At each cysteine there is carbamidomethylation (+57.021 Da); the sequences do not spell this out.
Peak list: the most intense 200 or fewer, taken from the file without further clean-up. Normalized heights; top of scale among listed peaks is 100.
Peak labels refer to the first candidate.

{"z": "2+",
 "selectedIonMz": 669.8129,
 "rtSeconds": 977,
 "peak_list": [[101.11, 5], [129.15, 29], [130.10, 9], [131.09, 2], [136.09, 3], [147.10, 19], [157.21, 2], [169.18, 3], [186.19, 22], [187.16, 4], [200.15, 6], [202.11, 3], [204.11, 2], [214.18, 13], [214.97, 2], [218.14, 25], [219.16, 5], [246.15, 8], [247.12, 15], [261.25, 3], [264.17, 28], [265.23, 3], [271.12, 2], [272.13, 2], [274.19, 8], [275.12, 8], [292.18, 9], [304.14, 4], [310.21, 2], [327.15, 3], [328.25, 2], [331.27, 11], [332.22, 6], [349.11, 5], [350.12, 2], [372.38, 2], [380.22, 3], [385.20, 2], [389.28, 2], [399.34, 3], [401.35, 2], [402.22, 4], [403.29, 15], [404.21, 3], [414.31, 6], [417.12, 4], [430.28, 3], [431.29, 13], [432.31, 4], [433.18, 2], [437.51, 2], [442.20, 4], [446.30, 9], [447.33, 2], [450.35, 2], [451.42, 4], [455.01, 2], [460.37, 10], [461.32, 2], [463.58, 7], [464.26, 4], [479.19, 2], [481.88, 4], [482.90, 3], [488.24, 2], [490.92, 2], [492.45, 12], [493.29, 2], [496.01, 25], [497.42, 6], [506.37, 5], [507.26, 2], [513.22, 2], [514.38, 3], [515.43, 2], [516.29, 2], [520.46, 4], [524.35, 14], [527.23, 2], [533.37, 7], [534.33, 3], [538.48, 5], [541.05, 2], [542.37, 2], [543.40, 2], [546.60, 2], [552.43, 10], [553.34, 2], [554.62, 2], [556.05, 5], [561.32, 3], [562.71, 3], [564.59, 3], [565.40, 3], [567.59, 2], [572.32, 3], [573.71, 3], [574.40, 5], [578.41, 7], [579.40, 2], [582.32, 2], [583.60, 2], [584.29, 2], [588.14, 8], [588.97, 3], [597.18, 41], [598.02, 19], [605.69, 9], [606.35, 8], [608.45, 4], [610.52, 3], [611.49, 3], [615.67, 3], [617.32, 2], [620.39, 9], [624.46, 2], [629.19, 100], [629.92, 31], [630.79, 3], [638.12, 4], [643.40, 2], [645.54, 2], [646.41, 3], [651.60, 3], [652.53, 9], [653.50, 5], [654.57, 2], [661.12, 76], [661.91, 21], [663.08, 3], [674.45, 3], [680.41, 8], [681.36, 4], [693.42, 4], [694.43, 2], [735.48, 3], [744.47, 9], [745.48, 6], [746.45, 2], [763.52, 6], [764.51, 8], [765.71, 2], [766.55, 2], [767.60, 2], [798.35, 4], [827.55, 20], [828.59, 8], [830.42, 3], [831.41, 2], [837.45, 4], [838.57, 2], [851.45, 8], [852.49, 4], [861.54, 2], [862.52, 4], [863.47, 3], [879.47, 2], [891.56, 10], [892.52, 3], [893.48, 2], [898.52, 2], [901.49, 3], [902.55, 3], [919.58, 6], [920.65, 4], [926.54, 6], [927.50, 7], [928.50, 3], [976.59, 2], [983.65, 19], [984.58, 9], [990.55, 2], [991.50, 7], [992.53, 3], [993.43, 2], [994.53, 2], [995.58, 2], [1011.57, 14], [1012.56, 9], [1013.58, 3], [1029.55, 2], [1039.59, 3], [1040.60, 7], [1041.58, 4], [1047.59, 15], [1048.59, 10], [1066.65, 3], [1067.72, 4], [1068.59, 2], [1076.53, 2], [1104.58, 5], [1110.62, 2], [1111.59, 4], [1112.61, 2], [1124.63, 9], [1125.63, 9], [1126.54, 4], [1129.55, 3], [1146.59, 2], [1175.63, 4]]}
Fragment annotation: 147.10: y1, 218.14: y2, 331.27: y3, 460.37: y4, 597.18: y5, 744.47: y6, 891.56: y7, 446.30: y7++, 1047.59: y9, 524.35: y9++, 292.18: b2, 349.11: b3, 129.15: y1-H2O, 1029.55: y9-H2O, 274.19: b2-H2O, 275.12: b2-NH3, 430.28: b4-H2O, 431.29: b4-NH3, 101.11: a1, 264.17: a2, 661.12: precursor-H2O++, 136.09: imm(Y), 432.31: b4-NH3 13C, 461.32: y4 13C, 598.02: y5 13C, 892.52: y7 13C, 1048.59: y9 13C
Possible peptides:
1. QYGVM(ox)M(ox)HEIAK (confidence 99%)
Modified residues: oxidation on M5 and oxidation on M6
Elemental formula: C57H91N15O18S2
Explained intensity: 30%
Bonds covered: 9 of 10
Source protein: Uncharacterized protein (TGME49_222350, S8GJP0)
Position in protein: 327-337
Protein's organism: Toxoplasma gondii
Measured neutral mass: 1337.611 Da

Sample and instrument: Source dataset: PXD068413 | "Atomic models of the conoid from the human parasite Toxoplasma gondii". Taxonomy: Toxoplasma gondii. Peptides were generated by digestion with trypsin. The mass spectrometer was Orbitrap Eclipse. Fragment tolerance: 0.5 m/z.